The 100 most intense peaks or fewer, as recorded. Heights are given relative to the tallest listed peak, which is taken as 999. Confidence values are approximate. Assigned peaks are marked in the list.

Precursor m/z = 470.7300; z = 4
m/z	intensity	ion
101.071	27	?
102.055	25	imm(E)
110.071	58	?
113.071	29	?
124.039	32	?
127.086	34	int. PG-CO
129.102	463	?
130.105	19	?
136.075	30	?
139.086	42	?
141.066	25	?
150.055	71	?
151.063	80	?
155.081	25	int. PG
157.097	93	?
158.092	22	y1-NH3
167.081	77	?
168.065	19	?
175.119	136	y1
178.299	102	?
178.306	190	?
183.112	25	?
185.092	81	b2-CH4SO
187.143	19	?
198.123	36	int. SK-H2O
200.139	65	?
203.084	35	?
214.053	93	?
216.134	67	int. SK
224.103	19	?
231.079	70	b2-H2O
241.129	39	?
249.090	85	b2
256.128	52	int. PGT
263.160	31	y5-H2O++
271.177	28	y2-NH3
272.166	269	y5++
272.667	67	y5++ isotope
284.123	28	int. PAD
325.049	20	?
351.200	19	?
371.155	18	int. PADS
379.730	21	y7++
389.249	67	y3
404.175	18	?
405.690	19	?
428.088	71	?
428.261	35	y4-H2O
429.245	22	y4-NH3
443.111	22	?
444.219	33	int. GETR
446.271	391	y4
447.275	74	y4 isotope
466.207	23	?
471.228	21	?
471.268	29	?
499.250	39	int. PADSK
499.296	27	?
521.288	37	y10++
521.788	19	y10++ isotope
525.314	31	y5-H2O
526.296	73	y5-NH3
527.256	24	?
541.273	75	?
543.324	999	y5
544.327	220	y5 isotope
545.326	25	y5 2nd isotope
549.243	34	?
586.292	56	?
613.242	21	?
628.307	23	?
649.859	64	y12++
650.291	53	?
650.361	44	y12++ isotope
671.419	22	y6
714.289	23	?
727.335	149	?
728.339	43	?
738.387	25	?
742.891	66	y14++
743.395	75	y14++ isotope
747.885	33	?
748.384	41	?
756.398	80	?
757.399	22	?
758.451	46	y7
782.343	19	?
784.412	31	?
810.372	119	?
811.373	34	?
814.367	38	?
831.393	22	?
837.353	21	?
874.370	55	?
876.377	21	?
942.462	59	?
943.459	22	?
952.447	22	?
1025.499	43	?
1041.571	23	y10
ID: TM(+15.99)M(+15.99)GETRPADSKPGTIR
Posterior probability: 99%
Mods: oxidation on M2 and oxidation on M3 | Calculated mass: 1878.8928 Da | Intensity explained: 53% | Backbone bonds with an ion: 10 of 16 | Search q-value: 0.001 | Order not fixed by the main ion series: T1-M2, G4-E5, T6-R7, P8-D10, T15-I16

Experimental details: The sample analysed here came from Scylla paramamosain. Gill proteins extracted with 8 M urea and sonication, cleaned up, separated by SDS-PAGE in five fractions, in-gel trypsin digestion, fractions pooled; C18 nanoLC with 194 min gradient on Orbitrap Fusion Lumos, DDA HCD; MaxQuant LFQ. Proteolysis was carried out with trypsin. MS2 spectra: HCD, acquired on Orbitrap Fusion Lumos.